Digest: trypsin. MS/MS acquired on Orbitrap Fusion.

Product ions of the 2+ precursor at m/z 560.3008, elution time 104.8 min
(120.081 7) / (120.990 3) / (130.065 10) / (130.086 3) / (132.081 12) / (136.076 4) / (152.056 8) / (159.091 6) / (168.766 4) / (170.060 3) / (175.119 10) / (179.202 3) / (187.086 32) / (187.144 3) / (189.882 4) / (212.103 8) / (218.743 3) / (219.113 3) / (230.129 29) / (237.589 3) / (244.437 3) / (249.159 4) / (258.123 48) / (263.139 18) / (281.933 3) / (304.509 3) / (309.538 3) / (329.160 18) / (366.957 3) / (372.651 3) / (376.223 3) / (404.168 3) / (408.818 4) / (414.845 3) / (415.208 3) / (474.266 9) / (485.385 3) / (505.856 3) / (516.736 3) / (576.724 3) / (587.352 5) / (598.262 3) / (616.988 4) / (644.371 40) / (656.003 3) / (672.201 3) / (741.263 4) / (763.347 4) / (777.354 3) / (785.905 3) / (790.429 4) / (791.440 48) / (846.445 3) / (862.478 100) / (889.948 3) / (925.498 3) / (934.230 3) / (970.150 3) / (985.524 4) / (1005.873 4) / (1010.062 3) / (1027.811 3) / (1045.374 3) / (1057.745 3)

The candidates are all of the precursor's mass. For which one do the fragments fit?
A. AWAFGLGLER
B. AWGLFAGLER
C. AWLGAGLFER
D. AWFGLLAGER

Chosen: A (AWAFGLGLER). Matches among the b and y ions: 8 for A, 4 for B, 3 for C and 3 for D.

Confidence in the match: 0.99
Annotated peaks:
120.081 → Imm-F
159.091 → Imm-W
175.119 → y(1)
219.113 → int(AF)
230.129 → a(2)
258.123 → b(2)
329.160 → b(3)
474.266 → y(4)
587.352 → y(5)
644.371 → y(6)
791.440 → y(7)
862.478 → y(8)